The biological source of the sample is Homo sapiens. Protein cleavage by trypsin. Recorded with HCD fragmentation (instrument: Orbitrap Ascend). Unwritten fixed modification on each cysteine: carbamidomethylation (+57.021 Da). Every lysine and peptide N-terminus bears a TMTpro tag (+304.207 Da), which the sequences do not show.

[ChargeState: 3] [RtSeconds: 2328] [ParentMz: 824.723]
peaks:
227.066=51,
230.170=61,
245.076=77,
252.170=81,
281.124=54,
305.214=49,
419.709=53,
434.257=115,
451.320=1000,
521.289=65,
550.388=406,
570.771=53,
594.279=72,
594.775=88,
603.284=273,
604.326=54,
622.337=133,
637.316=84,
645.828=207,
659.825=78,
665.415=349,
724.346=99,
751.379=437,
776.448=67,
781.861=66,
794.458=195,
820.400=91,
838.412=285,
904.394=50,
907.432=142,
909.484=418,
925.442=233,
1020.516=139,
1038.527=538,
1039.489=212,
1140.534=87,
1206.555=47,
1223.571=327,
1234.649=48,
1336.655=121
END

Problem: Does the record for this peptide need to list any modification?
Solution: Yes. What should be reported: phosphorylation on T9.

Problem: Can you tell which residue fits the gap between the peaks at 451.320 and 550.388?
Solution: With a residue mass of 99.068, valine (V) matches the gap of 99.068.

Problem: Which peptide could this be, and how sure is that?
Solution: ESTESSNTT[Phospho]IEDEDVK
ID confidence: 98%

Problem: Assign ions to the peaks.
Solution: 451.320 -> y1 +K; 550.388 -> y2 +V; 665.415 -> y3 +D; 794.458 -> y4 +E; 909.484 -> y5 +D; 1038.527 -> y6 +E; 434.257 -> b1 +E; 521.289 -> b2 +S; 622.337 -> b3 +T; 751.379 -> b4 +E; 838.412 -> b5 +S; 925.442 -> b6 +S; 1039.489 -> b7 +N; 1140.534 -> b8 +T; 776.448 -> y4-H2O; 1020.516 -> y6-H2O; 1234.649 -> y8-H3PO4; 604.326 -> b3-H2O; 820.400 -> b5-H2O; 907.432 -> b6-H2O; 1223.571 -> b9-H3PO4; 1336.655 -> b10-H3PO4; 227.066 -> internal ED-H2O; 245.076 -> internal ED; 305.214 -> intact tag

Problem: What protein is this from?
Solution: Calcium/calmodulin-dependent protein kinase type II subunit delta (CAMK2D, Q13557), residues 329 to 344.

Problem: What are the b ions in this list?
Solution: b1, b2, b3, b4, b5, b6, b7 and b8.

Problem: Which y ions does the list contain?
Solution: y1, y2, y3, y4, y5 and y6.